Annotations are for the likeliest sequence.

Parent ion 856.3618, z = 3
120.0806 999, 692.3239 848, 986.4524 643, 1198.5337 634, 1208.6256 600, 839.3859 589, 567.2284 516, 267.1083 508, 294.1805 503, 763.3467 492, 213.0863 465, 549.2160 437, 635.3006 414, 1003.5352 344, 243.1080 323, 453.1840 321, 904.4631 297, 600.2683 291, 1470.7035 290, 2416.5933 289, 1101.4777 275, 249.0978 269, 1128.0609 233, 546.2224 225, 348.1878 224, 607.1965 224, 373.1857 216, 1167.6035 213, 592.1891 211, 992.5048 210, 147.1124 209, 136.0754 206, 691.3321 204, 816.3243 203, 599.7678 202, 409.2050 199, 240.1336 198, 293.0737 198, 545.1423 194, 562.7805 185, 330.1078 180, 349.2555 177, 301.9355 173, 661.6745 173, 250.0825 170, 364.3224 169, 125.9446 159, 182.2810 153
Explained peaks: 120.0806 -> F immonium | 147.1124 -> y1 | 213.0863 -> internal PD | 249.0978 -> b2-H2O | 267.1083 -> b2 | 294.1805 -> y2 | 409.2050 -> y3 | 453.1840 -> b3 | 549.2160 -> b4-H2O | 567.2284 -> b4 | 599.7678 -> y10(2+) | 600.2683 -> y10(2+) M+1 | 635.3006 -> y5 | 692.3239 -> y6 | 763.3467 -> b6 | 839.3859 -> y7 | 986.4524 -> y8 | 1101.4777 -> y9 | 1198.5337 -> y10
Interpretation: EHWNPVFDDDNPDFFGPEDFK
Probability: 99%
Modifications: none; Bond coverage: 13 of 20; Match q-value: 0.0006; Protein match: Nucleobindin-2-like (LOC116300255, A0A6P8IEY0); Protein positions: 120-140; Order not fixed by the main ion series: E1-H2, P5-V6, F7-N11, P17-E18

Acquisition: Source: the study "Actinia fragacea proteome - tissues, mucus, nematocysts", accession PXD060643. Organism of origin: Actinia fragacea. Recorded for this sample: extract: SDT buffer protein extract, trypsin digest. Digestion protease: trypsin. Run on Q Exactive HF.